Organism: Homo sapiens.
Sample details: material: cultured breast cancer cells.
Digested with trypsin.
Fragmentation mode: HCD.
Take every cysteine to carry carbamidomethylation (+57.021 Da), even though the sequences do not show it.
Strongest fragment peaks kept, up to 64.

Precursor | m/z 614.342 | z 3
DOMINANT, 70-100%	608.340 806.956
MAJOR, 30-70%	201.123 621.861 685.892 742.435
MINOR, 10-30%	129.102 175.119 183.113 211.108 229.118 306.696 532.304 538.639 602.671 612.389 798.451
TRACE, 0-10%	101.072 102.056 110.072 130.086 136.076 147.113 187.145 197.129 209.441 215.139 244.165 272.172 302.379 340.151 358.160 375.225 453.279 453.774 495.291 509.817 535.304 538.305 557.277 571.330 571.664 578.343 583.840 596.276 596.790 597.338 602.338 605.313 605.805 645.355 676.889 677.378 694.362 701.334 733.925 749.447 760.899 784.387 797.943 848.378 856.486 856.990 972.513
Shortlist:
1) EVEIQSHLRHPNILR: 0.99
PTMs: none
Elemental formula: C80H133N27O23
Explained intensity: 77%
Precursor neutral mass: 1840.004 Da
Residues the ladder does not order: P11-L14
Labelled peaks:
m/z 101.072: imm(Q)
m/z 102.056: a1
m/z 110.072: imm(H)
m/z 175.119: y1
m/z 201.123: a2
m/z 211.108: b2-H2O
m/z 229.118: b2
m/z 306.696: y5 2+
m/z 340.151: b3-H2O
m/z 358.160: b3
m/z 375.225: y6 2+
m/z 453.279: y7 2+
m/z 495.291: y12 3+
m/z 509.817: y8 2+
m/z 538.305: y13 3+
m/z 538.639: y13 3+ M+1
m/z 571.330: y14 3+
m/z 571.664: y14 3+ M+1
m/z 578.343: y9 2+
m/z 608.340: p-H2O 3+
m/z 612.389: y5
m/z 621.861: y10 2+
m/z 676.889: y11-H2O 2+
m/z 677.378: y11-NH3 2+
m/z 685.892: y11 2+
m/z 733.925: y12-NH3 2+
m/z 742.435: y12 2+
m/z 749.447: y6
m/z 797.943: y13-H2O 2+
m/z 798.451: y13-NH3 2+
m/z 806.956: y13 2+
m/z 856.486: y14 2+